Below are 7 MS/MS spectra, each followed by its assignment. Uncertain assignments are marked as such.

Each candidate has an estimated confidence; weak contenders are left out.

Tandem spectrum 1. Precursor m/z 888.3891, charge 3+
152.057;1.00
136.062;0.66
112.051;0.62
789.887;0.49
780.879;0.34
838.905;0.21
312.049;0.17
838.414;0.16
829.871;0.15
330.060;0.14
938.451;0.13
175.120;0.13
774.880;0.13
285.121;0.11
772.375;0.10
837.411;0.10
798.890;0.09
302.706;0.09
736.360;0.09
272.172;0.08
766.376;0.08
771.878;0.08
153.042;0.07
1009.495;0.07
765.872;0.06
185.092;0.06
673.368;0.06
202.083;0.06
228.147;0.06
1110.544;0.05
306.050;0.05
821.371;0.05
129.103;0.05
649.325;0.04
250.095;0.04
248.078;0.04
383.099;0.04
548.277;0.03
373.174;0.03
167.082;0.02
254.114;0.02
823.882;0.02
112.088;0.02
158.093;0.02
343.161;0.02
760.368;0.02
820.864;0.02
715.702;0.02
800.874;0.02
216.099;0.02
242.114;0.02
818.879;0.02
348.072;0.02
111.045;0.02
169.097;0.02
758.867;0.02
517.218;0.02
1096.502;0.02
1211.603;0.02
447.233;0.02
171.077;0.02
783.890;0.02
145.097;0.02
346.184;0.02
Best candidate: SNT[Phospho]MTTSTTSATTSTTATTSTTTGNR (confidence 40%); S[Phospho]NTMTTSTTSATTSTTATTSTTTGNR (confidence 10%); SNTMTTSTTSATTS[Phospho]TTATTSTTTGNR (confidence 5%); SNTMTTS[Phospho]TTSATTSTTATTSTTTGNR (confidence 5%)
Labelled peaks for the leading candidate:
152.057;1.00 = unassigned
136.062;0.66 = unassigned
112.051;0.62 = unassigned
789.887;0.49 = unassigned
780.879;0.34 = unassigned
838.905;0.21 = unassigned
312.049;0.17 = unassigned
838.414;0.16 = unassigned
829.871;0.15 = unassigned
330.060;0.14 = unassigned
938.451;0.13 = y9
175.120;0.13 = y1
774.880;0.13 = unassigned
285.121;0.11 = b3-H3PO4
772.375;0.10 = unassigned
837.411;0.10 = y8
798.890;0.09 = unassigned
302.706;0.09 = unassigned
736.360;0.09 = y7
272.172;0.08 = unassigned
766.376;0.08 = unassigned
771.878;0.08 = unassigned
153.042;0.07 = unassigned
1009.495;0.07 = y10
765.872;0.06 = unassigned
185.092;0.06 = unassigned
673.368;0.06 = unassigned
202.083;0.06 = b2
228.147;0.06 = unassigned
1110.544;0.05 = y11
306.050;0.05 = unassigned
821.371;0.05 = unassigned
129.103;0.05 = unassigned
649.325;0.04 = y6
250.095;0.04 = unassigned
248.078;0.04 = unassigned
383.099;0.04 = b3
548.277;0.03 = y5
373.174;0.03 = unassigned
167.082;0.02 = unassigned
254.114;0.02 = unassigned
823.882;0.02 = unassigned
112.088;0.02 = imm. R-NH3
158.093;0.02 = y1-NH3
343.161;0.02 = unassigned
760.368;0.02 = unassigned
820.864;0.02 = unassigned
715.702;0.02 = unassigned
800.874;0.02 = unassigned
216.099;0.02 = unassigned
242.114;0.02 = unassigned
818.879;0.02 = unassigned
348.072;0.02 = unassigned
111.045;0.02 = unassigned
169.097;0.02 = unassigned
758.867;0.02 = unassigned
517.218;0.02 = unassigned
1096.502;0.02 = unassigned
1211.603;0.02 = y12
447.233;0.02 = y4
171.077;0.02 = unassigned
783.890;0.02 = unassigned
145.097;0.02 = unassigned
346.184;0.02 = y3

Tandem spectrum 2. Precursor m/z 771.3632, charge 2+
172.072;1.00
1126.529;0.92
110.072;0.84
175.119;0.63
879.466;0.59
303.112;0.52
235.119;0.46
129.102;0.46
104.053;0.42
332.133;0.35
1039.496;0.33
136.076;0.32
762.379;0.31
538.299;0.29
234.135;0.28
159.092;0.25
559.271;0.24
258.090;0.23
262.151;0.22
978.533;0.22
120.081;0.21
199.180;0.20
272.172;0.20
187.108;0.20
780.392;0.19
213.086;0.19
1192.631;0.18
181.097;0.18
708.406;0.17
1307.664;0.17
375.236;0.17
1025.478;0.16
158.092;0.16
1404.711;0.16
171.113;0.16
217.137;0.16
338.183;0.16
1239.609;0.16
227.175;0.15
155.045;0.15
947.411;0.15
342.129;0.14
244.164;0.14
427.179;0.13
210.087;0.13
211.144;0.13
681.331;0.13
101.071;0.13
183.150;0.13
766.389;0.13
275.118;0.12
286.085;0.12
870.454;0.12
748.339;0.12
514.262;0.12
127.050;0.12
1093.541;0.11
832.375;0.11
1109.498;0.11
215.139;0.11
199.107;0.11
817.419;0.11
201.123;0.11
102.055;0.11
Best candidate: GNMLSC[Carbamidomethyl]GNGLYLSR (confidence 99%)
Calculated monoisotopic mass: 1540.7126 Da | Precursor mass error: -0.5 ppm | Bonds covered: 10 of 13 | Protein: Uncharacterized protein (NCU06983, Q7SAG7) | Residues: 397-410
Labelled peaks:
172.072;1.00 = b2
1126.529;0.92 = y10
110.072;0.84 = unassigned
175.119;0.63 = y1
879.466;0.59 = y8
303.112;0.52 = b3
235.119;0.46 = unassigned
129.102;0.46 = unassigned
104.053;0.42 = imm. M
332.133;0.35 = unassigned
1039.496;0.33 = y9
136.076;0.32 = imm. Y
762.379;0.31 = unassigned
538.299;0.29 = y4
234.135;0.28 = unassigned
159.092;0.25 = unassigned
559.271;0.24 = unassigned
258.090;0.23 = unassigned
262.151;0.22 = y2
978.533;0.22 = unassigned
120.081;0.21 = unassigned
199.180;0.20 = unassigned
272.172;0.20 = unassigned
187.108;0.20 = unassigned
780.392;0.19 = unassigned
213.086;0.19 = unassigned
1192.631;0.18 = unassigned
181.097;0.18 = unassigned
708.406;0.17 = y6
1307.664;0.17 = unassigned
375.236;0.17 = y3
1025.478;0.16 = unassigned
158.092;0.16 = y1-NH3
1404.711;0.16 = unassigned
171.113;0.16 = int. GL
217.137;0.16 = unassigned
338.183;0.16 = unassigned
1239.609;0.16 = y11
227.175;0.15 = unassigned
155.045;0.15 = b2-NH3
947.411;0.15 = unassigned
342.129;0.14 = unassigned
244.164;0.14 = unassigned
427.179;0.13 = unassigned
210.087;0.13 = unassigned
211.144;0.13 = unassigned
681.331;0.13 = unassigned
101.071;0.13 = unassigned
183.150;0.13 = unassigned
766.389;0.13 = unassigned
275.118;0.12 = a3
286.085;0.12 = b3-NH3
870.454;0.12 = unassigned
748.339;0.12 = unassigned
514.262;0.12 = unassigned
127.050;0.12 = unassigned
1093.541;0.11 = unassigned
832.375;0.11 = unassigned
1109.498;0.11 = y10-NH3
215.139;0.11 = unassigned
199.107;0.11 = unassigned
817.419;0.11 = unassigned
201.123;0.11 = int. LS
102.055;0.11 = unassigned

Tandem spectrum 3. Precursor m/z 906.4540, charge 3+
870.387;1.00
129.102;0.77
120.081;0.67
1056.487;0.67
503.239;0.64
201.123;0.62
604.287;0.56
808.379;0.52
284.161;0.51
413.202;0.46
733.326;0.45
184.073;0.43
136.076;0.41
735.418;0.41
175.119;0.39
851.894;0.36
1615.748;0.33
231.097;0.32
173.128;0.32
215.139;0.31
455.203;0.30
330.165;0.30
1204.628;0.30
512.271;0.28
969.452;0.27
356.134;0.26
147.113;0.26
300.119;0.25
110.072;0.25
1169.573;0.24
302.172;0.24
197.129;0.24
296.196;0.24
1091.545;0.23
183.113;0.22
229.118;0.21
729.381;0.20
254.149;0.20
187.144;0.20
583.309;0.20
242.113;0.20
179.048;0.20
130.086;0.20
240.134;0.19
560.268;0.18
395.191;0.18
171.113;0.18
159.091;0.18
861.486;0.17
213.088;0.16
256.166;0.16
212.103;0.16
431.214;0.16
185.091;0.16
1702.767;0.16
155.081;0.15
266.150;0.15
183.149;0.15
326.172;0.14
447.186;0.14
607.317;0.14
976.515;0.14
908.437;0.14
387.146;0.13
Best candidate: ISLTEVASTISPSDFLSVHETPC[Carbamidomethyl]AR (confidence 99%)
Calculated monoisotopic mass: 2716.3378 Da | Precursor mass error: +0.9 ppm | Bonds covered: 12 of 24 | Protein: Cytochrome c oxidase assembly protein COX20, mitochondrial (NCU04549, Q7RWE2) | Residues: 90-114
Labelled peaks:
870.387;1.00 = y7
129.102;0.77 = unassigned
120.081;0.67 = imm. F
1056.487;0.67 = y9
503.239;0.64 = y4
201.123;0.62 = b2
604.287;0.56 = y5
808.379;0.52 = y14^2+
284.161;0.51 = int. SLT-H2O
413.202;0.46 = unassigned
733.326;0.45 = y6
184.073;0.43 = unassigned
136.076;0.41 = unassigned
735.418;0.41 = unassigned
175.119;0.39 = y1
851.894;0.36 = y15^2+
1615.748;0.33 = y14
231.097;0.32 = int. TE
173.128;0.32 = a2
215.139;0.31 = int. LT
455.203;0.30 = unassigned
330.165;0.30 = int. TEV
1204.628;0.30 = unassigned
512.271;0.28 = unassigned
969.452;0.27 = y8
356.134;0.26 = unassigned
147.113;0.26 = unassigned
300.119;0.25 = int. PSD
110.072;0.25 = imm. H
1169.573;0.24 = y10
302.172;0.24 = int. SLT
197.129;0.24 = int. LT-H2O
296.196;0.24 = b3-H2O
1091.545;0.23 = unassigned
183.113;0.22 = b2-H2O
229.118;0.21 = int. EV
729.381;0.20 = unassigned
254.149;0.20 = unassigned
187.144;0.20 = int. LT-CO
583.309;0.20 = unassigned
242.113;0.20 = unassigned
179.048;0.20 = unassigned
130.086;0.20 = unassigned
240.134;0.19 = unassigned
560.268;0.18 = int. PSDFL
395.191;0.18 = unassigned
171.113;0.18 = int. VA
159.091;0.18 = unassigned
861.486;0.17 = unassigned
213.088;0.16 = int. TE-H2O
256.166;0.16 = unassigned
212.103;0.16 = unassigned
431.214;0.16 = int. SLTE
185.091;0.16 = int. SP
1702.767;0.16 = unassigned
155.081;0.15 = unassigned
266.150;0.15 = unassigned
183.149;0.15 = unassigned
326.172;0.14 = unassigned
447.186;0.14 = int. PSDF
607.317;0.14 = unassigned
976.515;0.14 = unassigned
908.437;0.14 = y16^2+
387.146;0.13 = unassigned

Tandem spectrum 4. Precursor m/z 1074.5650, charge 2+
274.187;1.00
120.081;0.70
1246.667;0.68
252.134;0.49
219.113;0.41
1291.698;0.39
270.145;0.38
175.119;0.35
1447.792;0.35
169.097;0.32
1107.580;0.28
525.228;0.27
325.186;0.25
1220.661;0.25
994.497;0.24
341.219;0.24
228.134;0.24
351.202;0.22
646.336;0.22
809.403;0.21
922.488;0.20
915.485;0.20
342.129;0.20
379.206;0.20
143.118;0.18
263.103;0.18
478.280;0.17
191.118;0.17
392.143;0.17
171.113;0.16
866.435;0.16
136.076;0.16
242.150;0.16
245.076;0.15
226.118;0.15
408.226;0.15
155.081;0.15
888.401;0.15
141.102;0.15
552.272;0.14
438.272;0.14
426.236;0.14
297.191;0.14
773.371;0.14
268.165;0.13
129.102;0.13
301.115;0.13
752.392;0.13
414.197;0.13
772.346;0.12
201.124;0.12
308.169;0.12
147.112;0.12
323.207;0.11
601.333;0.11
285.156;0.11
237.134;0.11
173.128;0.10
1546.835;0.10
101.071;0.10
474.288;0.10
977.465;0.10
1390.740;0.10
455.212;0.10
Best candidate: GIFDELNLPAGVLYGDDVLK (confidence 90%)
Calculated monoisotopic mass: 2147.1150 Da | Precursor mass error: +0.2 ppm | Bonds covered: 7 of 19 | Protein: Fructose-bisphosphate aldolase (fba, P53444) | Residues: 2-21
Labelled peaks:
274.187;1.00 = unassigned
120.081;0.70 = imm. F
1246.667;0.68 = y12
252.134;0.49 = unassigned
219.113;0.41 = unassigned
1291.698;0.39 = unassigned
270.145;0.38 = unassigned
175.119;0.35 = unassigned
1447.792;0.35 = unassigned
169.097;0.32 = unassigned
1107.580;0.28 = unassigned
525.228;0.27 = unassigned
325.186;0.25 = int. NLP
1220.661;0.25 = unassigned
994.497;0.24 = unassigned
341.219;0.24 = int. LNL
228.134;0.24 = int. AGV
351.202;0.22 = unassigned
646.336;0.22 = y6
809.403;0.21 = y7
922.488;0.20 = y8
915.485;0.20 = unassigned
342.129;0.20 = unassigned
379.206;0.20 = unassigned
143.118;0.18 = a2
263.103;0.18 = unassigned
478.280;0.17 = unassigned
191.118;0.17 = unassigned
392.143;0.17 = int. FDE
171.113;0.16 = b2
866.435;0.16 = unassigned
136.076;0.16 = imm. Y
242.150;0.16 = unassigned
245.076;0.15 = unassigned
226.118;0.15 = int. PAG
408.226;0.15 = unassigned
155.081;0.15 = unassigned
888.401;0.15 = unassigned
141.102;0.15 = unassigned
552.272;0.14 = unassigned
438.272;0.14 = int. LNLP
426.236;0.14 = unassigned
297.191;0.14 = unassigned
773.371;0.14 = unassigned
268.165;0.13 = unassigned
129.102;0.13 = y1-H2O
301.115;0.13 = unassigned
752.392;0.13 = unassigned
414.197;0.13 = unassigned
772.346;0.12 = b7-NH3
201.124;0.12 = unassigned
308.169;0.12 = unassigned
147.112;0.12 = y1
323.207;0.11 = unassigned
601.333;0.11 = int. PAGVLY
285.156;0.11 = unassigned
237.134;0.11 = unassigned
173.128;0.10 = unassigned
1546.835;0.10 = unassigned
101.071;0.10 = unassigned
474.288;0.10 = y4
977.465;0.10 = unassigned
1390.740;0.10 = unassigned
455.212;0.10 = unassigned

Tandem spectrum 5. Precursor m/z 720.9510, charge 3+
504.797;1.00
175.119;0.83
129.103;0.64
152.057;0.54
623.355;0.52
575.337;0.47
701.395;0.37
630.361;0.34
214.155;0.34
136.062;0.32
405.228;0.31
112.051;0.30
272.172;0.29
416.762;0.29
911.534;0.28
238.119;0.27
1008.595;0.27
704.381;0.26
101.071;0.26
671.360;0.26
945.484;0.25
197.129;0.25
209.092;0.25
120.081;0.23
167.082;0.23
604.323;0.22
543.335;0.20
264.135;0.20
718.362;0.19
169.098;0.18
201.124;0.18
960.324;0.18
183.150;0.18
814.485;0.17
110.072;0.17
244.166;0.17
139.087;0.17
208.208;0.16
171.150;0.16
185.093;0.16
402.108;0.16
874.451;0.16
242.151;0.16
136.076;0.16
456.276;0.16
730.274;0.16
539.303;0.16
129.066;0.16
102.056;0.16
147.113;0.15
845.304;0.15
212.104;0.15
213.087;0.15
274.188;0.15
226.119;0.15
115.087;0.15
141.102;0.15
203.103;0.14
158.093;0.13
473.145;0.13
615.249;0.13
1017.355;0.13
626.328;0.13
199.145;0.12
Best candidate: NRDNDDDDGTAS[Phospho]TEGIMVR (confidence 60%); NRDNDDDDGTAST[Phospho]EGIMVR (confidence 30%)
Protein: Rhodopsin domain-containing protein (NCU08718, Q1K8V8) | Residues: 366-384
Labelled peaks for the leading candidate:
504.797;1.00 = unassigned
175.119;0.83 = y1
129.103;0.64 = unassigned
152.057;0.54 = unassigned
623.355;0.52 = unassigned
575.337;0.47 = y5
701.395;0.37 = unassigned
630.361;0.34 = unassigned
214.155;0.34 = unassigned
136.062;0.32 = unassigned
405.228;0.31 = y3
112.051;0.30 = unassigned
272.172;0.29 = unassigned
416.762;0.29 = unassigned
911.534;0.28 = unassigned
238.119;0.27 = unassigned
1008.595;0.27 = unassigned
704.381;0.26 = y6
101.071;0.26 = unassigned
671.360;0.26 = unassigned
945.484;0.25 = y9-H3PO4
197.129;0.25 = unassigned
209.092;0.25 = unassigned
120.081;0.23 = unassigned
167.082;0.23 = unassigned
604.323;0.22 = unassigned
543.335;0.20 = unassigned
264.135;0.20 = unassigned
718.362;0.19 = unassigned
169.098;0.18 = unassigned
201.124;0.18 = unassigned
960.324;0.18 = b8
183.150;0.18 = unassigned
814.485;0.17 = unassigned
110.072;0.17 = unassigned
244.166;0.17 = unassigned
139.087;0.17 = unassigned
208.208;0.16 = unassigned
171.150;0.16 = unassigned
185.093;0.16 = unassigned
402.108;0.16 = unassigned
874.451;0.16 = y8-H3PO4
242.151;0.16 = unassigned
136.076;0.16 = unassigned
456.276;0.16 = unassigned
730.274;0.16 = b6
539.303;0.16 = unassigned
129.066;0.16 = unassigned
102.056;0.16 = imm. E
147.113;0.15 = unassigned
845.304;0.15 = b7
212.104;0.15 = unassigned
213.087;0.15 = unassigned
274.188;0.15 = y2
226.119;0.15 = unassigned
115.087;0.15 = unassigned
141.102;0.15 = unassigned
203.103;0.14 = unassigned
158.093;0.13 = y1-NH3
473.145;0.13 = unassigned
615.249;0.13 = b5
1017.355;0.13 = b9
626.328;0.13 = unassigned
199.145;0.12 = unassigned

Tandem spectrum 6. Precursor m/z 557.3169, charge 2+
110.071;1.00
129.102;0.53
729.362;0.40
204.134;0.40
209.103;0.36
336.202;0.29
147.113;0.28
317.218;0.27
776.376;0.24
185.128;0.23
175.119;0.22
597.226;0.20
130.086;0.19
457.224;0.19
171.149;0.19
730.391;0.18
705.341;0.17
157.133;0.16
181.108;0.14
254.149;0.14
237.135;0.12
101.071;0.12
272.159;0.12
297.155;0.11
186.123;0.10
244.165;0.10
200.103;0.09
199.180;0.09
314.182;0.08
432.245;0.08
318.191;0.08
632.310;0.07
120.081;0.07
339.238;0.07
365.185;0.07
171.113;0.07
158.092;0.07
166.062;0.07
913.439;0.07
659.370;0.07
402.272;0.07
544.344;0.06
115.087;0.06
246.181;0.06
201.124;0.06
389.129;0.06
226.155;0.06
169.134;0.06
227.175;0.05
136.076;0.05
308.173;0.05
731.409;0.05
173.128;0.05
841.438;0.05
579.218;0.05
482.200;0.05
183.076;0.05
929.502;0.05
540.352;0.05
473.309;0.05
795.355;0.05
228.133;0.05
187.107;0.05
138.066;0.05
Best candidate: IAAQADAAGVVK (confidence 90%)
Calculated monoisotopic mass: 1112.6190 Da | Precursor mass error: +0.2 ppm | Bonds covered: 7 of 11 | Protein: GCN20 (NCU04051, Q7RZG5) | Residues: 736-747
Labelled peaks:
110.071;1.00 = unassigned
129.102;0.53 = y1-H2O
729.362;0.40 = unassigned
204.134;0.40 = unassigned
209.103;0.36 = unassigned
336.202;0.29 = unassigned
147.113;0.28 = y1
317.218;0.27 = unassigned
776.376;0.24 = unassigned
185.128;0.23 = b2
175.119;0.22 = unassigned
597.226;0.20 = unassigned
130.086;0.19 = y1-NH3
457.224;0.19 = unassigned
171.149;0.19 = unassigned
730.391;0.18 = unassigned
705.341;0.17 = unassigned
157.133;0.16 = a2
181.108;0.14 = unassigned
254.149;0.14 = unassigned
237.135;0.12 = unassigned
101.071;0.12 = imm. Q
272.159;0.12 = unassigned
297.155;0.11 = unassigned
186.123;0.10 = unassigned
244.165;0.10 = unassigned
200.103;0.09 = unassigned
199.180;0.09 = unassigned
314.182;0.08 = unassigned
432.245;0.08 = unassigned
318.191;0.08 = unassigned
632.310;0.07 = unassigned
120.081;0.07 = unassigned
339.238;0.07 = unassigned
365.185;0.07 = unassigned
171.113;0.07 = unassigned
158.092;0.07 = unassigned
166.062;0.07 = unassigned
913.439;0.07 = unassigned
659.370;0.07 = y7
402.272;0.07 = y4
544.344;0.06 = y6
115.087;0.06 = unassigned
246.181;0.06 = y2
201.124;0.06 = unassigned
389.129;0.06 = unassigned
226.155;0.06 = unassigned
169.134;0.06 = unassigned
227.175;0.05 = unassigned
136.076;0.05 = unassigned
308.173;0.05 = unassigned
731.409;0.05 = unassigned
173.128;0.05 = unassigned
841.438;0.05 = y9-NH3
579.218;0.05 = unassigned
482.200;0.05 = unassigned
183.076;0.05 = unassigned
929.502;0.05 = y10
540.352;0.05 = unassigned
473.309;0.05 = y5
795.355;0.05 = unassigned
228.133;0.05 = unassigned
187.107;0.05 = unassigned
138.066;0.05 = unassigned

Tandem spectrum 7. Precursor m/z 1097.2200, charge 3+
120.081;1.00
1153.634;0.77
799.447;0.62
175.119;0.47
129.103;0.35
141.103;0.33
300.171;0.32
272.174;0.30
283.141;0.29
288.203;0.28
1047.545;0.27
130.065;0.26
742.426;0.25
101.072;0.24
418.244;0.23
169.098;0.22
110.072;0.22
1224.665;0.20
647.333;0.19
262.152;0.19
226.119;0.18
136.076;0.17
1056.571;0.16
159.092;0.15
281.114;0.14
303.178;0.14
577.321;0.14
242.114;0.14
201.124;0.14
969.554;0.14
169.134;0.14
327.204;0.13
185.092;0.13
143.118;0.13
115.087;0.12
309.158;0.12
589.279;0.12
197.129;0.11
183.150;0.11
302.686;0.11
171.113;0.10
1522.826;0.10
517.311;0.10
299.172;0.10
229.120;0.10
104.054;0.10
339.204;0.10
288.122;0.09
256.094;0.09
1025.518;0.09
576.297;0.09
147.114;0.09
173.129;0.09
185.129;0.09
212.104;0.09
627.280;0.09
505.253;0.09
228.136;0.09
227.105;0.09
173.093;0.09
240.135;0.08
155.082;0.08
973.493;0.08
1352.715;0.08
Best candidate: IWMSAINPASFAS[Phospho]PTLGLQAPSGIGPGAVGVSR (confidence 60%); IWMSAINPAS[Phospho]FASPTLGLQAPSGIGPGAVGVSR (confidence 15%); IWMSAINPASFASPT[Phospho]LGLQAPSGIGPGAVGVSR (confidence 5%); IWMS[Phospho]AINPASFASPTLGLQAPSGIGPGAVGVSR (confidence 5%)
Protein: PSP1 domain-containing protein (NCU01777, Q1K5Q2) | Residues: 719-751
Labelled peaks for the leading candidate:
120.081;1.00 = imm. F
1153.634;0.77 = y13
799.447;0.62 = y9
175.119;0.47 = y1
129.103;0.35 = unassigned
141.103;0.33 = int. PA-CO
300.171;0.32 = b2
272.174;0.30 = a2
283.141;0.29 = int. NPA
288.203;0.28 = unassigned
1047.545;0.27 = unassigned
130.065;0.26 = unassigned
742.426;0.25 = y8
101.072;0.24 = imm. Q
418.244;0.23 = y4
169.098;0.22 = int. PA
110.072;0.22 = unassigned
1224.665;0.20 = y14
647.333;0.19 = unassigned
262.152;0.19 = y2
226.119;0.18 = int. PGA
136.076;0.17 = unassigned
1056.571;0.16 = y12
159.092;0.15 = imm. W
281.114;0.14 = unassigned
303.178;0.14 = unassigned
577.321;0.14 = y13^2+
242.114;0.14 = int. PSG
201.124;0.14 = unassigned
969.554;0.14 = y11
169.134;0.14 = unassigned
327.204;0.13 = int. AVGV
185.092;0.13 = int. PS
143.118;0.13 = int. LG-CO
115.087;0.12 = unassigned
309.158;0.12 = unassigned
589.279;0.12 = b5
197.129;0.11 = unassigned
183.150;0.11 = unassigned
302.686;0.11 = unassigned
171.113;0.10 = int. LG
1522.826;0.10 = y17
517.311;0.10 = y5
299.172;0.10 = int. AIN
229.120;0.10 = unassigned
104.054;0.10 = imm. M
339.204;0.10 = unassigned
288.122;0.09 = unassigned
256.094;0.09 = unassigned
1025.518;0.09 = unassigned
576.297;0.09 = unassigned
147.114;0.09 = unassigned
173.129;0.09 = unassigned
185.129;0.09 = int. AI
212.104;0.09 = int. NP
627.280;0.09 = unassigned
505.253;0.09 = unassigned
228.136;0.09 = int. IN
227.105;0.09 = unassigned
173.093;0.09 = unassigned
240.135;0.08 = unassigned
155.082;0.08 = int. GP
973.493;0.08 = unassigned
1352.715;0.08 = y15

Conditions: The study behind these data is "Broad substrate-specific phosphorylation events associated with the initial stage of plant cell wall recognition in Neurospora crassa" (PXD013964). Taxonomy: Neurospora crassa. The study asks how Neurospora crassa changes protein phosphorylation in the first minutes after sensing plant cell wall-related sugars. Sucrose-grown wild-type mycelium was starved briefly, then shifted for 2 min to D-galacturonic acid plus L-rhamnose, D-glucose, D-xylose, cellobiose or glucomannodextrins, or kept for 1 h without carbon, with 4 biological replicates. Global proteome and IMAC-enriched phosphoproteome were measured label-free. The digest was prepared with trypsin. The data come from Q Exactive.